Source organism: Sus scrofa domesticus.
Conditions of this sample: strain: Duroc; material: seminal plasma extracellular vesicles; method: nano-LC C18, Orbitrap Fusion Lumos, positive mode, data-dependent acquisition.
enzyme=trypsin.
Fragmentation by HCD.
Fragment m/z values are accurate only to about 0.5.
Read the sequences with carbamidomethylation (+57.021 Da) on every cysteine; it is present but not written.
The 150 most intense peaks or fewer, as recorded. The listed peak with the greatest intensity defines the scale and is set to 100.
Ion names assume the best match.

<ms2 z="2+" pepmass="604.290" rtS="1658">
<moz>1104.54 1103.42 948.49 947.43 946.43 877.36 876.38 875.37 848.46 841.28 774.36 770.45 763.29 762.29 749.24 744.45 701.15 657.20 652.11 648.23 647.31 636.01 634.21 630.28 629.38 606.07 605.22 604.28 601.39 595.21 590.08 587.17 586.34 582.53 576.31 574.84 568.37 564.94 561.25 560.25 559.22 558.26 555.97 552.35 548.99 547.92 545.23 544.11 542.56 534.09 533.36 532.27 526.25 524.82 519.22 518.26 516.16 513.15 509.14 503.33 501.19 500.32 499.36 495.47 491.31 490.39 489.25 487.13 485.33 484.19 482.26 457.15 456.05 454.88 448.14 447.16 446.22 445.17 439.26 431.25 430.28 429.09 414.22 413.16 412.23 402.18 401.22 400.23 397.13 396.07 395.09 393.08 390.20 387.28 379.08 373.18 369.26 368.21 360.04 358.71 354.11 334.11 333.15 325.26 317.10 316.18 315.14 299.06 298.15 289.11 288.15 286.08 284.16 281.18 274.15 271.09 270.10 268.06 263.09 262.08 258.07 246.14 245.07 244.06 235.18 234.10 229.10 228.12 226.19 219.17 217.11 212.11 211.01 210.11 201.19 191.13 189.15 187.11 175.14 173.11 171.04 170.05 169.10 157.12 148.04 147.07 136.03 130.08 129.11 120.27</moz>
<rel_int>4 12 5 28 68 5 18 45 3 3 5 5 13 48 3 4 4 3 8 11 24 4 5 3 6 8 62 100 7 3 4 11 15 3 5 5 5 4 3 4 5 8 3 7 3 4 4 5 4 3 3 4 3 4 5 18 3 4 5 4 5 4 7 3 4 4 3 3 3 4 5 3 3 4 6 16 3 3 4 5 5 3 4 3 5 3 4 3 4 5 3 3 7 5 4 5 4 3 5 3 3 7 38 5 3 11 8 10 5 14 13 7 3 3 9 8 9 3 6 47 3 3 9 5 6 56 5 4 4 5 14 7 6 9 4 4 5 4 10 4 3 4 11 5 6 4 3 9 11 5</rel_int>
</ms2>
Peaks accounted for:
* 390.20 = y3
* 447.16 = y4
* 518.26 = y5
* 647.31 = y6
* 762.29 = y7
* 875.37 = y8
* 946.43 = y9
* 333.15 = b3
* 446.22 = b4
* 501.19 = y5-NH3
* 315.14 = b3-H2O
* 316.18 = b3-NH3
* 234.10 = a2
* 245.07 = b2-NH3 or y2-NH3
* 262.08 = y2 or b2
* 448.14 = y4 isotope
* 519.22 = y5 isotope
* 648.23 = y6 isotope
* 763.29 = y7 isotope
* 876.38 = y8 isotope
* 947.43 = y9 isotope
Putative IDs:
  NFALDEAGQRS (secure)
Monoisotopic mass: 1206.5629 Da
Matched intensity: 37%
Bonds covered: 7 of 10
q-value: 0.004
Precursor neutral mass: 1206.565 Da
Specificity: one end was not made by the enzyme
Stretches of unproven order: N1-F2, Q9-S11